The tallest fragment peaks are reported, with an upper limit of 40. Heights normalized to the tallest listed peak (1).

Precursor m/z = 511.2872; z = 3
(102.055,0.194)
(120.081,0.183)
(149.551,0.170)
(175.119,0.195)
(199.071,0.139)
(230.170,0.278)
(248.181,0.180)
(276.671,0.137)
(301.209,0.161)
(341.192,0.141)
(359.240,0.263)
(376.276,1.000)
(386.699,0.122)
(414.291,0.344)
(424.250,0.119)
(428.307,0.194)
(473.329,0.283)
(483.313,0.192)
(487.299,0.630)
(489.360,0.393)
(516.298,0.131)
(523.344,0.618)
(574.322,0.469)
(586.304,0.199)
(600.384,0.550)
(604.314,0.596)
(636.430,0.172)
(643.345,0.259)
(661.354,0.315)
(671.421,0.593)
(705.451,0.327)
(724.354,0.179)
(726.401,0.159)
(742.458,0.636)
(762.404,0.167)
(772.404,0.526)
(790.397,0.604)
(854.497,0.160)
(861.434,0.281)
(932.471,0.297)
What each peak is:
| m/z | ion |
|---|---|
| 102.055 | immonium E |
| 175.119 | y1 |
| 230.170 | cleaved tag |
| 301.209 | b1 |
| 359.240 | y3 |
| 414.291 | b2 |
| 487.299 | y4 |
| 574.322 | b3 |
| 600.384 | y5 |
| 643.345 | b4-H2O |
| 661.354 | b4 |
| 671.421 | y6 |
| 742.458 | y7 |
| 762.404 | a5 |
| 790.397 | b5 |
| 861.434 | b6 |
| 932.471 | b7 |
Leading candidate: [+229.1629]-ALC[+57.0215]SEAALQAIR (confidence 99%)
Precursor mass error: +0.4 ppm
Explained intensity: 50%
Backbone bonds with an ion: 10 of 11
Order taken from the database: A10-I11

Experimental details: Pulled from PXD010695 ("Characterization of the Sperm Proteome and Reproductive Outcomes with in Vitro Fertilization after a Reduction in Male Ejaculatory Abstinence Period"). The sample was obtained from Homo sapiens. Recorded for this sample: material: sperm from semen; clinical group: normal. Protease used: trypsin. Run on Orbitrap Fusion, fragmented with HCD.